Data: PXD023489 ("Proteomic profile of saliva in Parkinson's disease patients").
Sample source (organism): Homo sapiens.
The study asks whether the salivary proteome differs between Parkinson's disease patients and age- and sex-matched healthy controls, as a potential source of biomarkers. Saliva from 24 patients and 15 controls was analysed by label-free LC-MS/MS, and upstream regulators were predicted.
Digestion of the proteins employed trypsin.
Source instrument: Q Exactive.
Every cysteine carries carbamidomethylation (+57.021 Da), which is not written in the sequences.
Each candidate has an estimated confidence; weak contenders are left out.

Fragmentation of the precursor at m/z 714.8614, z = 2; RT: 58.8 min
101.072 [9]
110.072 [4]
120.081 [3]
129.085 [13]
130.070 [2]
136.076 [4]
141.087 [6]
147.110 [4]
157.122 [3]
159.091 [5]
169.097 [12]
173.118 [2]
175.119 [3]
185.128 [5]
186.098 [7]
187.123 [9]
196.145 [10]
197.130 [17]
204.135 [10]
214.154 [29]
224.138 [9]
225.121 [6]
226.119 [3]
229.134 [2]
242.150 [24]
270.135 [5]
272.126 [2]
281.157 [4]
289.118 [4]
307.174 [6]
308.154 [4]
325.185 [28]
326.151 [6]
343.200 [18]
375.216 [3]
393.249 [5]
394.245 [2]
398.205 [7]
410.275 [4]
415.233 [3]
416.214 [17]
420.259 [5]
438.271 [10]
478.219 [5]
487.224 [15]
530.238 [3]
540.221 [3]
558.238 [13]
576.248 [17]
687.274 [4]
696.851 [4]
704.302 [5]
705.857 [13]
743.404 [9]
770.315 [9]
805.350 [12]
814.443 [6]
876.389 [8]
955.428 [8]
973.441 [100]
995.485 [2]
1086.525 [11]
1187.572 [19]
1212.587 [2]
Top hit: QLTLPATQCPDGK
Assignment confidence: near certain, 99%
Calculated monoisotopic mass: 1427.7079 Da
Precursor mass error: +0.3 ppm
Explained intensity: 69%
Neutral mass: 1427.708 Da
Fragment matches: 101.072 = a1 | 147.110 = y1 | 169.097 = internal PA | 204.135 = y2 | 214.154 = a2 | 224.138 = b2-H2O | 225.121 = b2-NH3 | 242.150 = b2 | 325.185 = b3-H2O | 343.200 = b3 | 398.205 = y4-H2O | 416.214 = y4 | 438.271 = b4-H2O | 478.219 = y9-H2O 2+ | 487.224 = y9 2+ | 558.238 = y5-H2O | 576.248 = y5 | 687.274 = y6-NH3 | 704.302 = y6 | 705.857 = precursor-H2O 2+ | 805.350 = y7 | 876.389 = y8 | 955.428 = y9-H2O | 973.441 = y9 | 1086.525 = y10 | 1187.572 = y11